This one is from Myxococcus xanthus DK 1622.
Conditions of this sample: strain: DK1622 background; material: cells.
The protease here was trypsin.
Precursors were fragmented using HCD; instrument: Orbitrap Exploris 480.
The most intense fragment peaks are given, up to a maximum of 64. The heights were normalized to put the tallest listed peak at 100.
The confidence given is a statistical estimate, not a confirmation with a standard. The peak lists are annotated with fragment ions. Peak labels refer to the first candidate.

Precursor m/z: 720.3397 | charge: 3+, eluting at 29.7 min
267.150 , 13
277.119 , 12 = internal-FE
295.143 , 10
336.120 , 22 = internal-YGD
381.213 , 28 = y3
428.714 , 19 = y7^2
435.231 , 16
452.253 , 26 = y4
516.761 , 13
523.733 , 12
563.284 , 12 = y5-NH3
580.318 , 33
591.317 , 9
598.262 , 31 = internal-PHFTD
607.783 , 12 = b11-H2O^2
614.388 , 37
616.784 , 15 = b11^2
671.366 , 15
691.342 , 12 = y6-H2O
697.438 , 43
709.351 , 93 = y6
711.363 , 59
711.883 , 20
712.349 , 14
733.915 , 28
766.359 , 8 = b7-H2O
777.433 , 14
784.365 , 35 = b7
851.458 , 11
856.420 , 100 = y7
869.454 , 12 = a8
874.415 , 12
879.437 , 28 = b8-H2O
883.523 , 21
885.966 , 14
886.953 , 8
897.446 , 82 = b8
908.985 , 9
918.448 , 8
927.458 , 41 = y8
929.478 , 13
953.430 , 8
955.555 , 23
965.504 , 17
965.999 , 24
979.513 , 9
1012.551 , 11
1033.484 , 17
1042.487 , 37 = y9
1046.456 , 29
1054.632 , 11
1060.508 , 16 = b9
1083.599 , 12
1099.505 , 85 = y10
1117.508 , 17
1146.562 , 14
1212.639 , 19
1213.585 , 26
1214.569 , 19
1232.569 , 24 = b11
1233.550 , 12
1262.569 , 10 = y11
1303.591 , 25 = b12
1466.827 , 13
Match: SVPHFTDLYGDAFEQAYAK [confident]
Modified residues: none | Formula: C100H139N23O31 | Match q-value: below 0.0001 | Source protein: Ribonucleoside-diphosphate reductase (MXAN_5057, Q1D2B1) | Position in protein: 349-367 | Protein's organism: Myxococcus xanthus | Measured neutral mass: 2157.997 Da | Order not shown by the fragments: S1-D7, E14-Q15, Y17-K19
Apparently also in the isolation window: NLNDFSPESVVNQVPELKK, 3+, precursor 719.71. Ions: y5 614.39, y8 955.56, y9 1054.63, y13 1466.83